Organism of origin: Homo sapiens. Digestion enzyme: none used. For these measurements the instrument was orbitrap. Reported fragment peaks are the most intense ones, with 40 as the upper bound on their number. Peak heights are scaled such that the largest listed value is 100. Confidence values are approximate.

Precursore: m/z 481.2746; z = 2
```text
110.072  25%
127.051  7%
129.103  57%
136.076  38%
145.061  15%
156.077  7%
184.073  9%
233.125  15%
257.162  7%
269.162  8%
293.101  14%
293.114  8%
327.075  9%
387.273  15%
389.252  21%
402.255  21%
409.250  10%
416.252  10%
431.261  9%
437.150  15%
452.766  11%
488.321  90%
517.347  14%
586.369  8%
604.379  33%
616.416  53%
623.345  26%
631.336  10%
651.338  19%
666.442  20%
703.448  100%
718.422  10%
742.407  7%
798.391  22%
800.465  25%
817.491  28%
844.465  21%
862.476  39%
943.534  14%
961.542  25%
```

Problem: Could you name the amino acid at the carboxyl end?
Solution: Valine (V)

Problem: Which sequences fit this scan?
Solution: GSNSKTLRV (secure, 99%)

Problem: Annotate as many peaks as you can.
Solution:
127.051 b2-H2O
145.061 b2
257.162 y2-NH3
387.273 y3
409.250 y7++
452.766 y8++
488.321 y4
616.416 y5
703.448 y6
800.465 y7-NH3
817.491 y7
844.465 b8
961.542 precursor

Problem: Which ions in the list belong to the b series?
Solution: b2 and b8.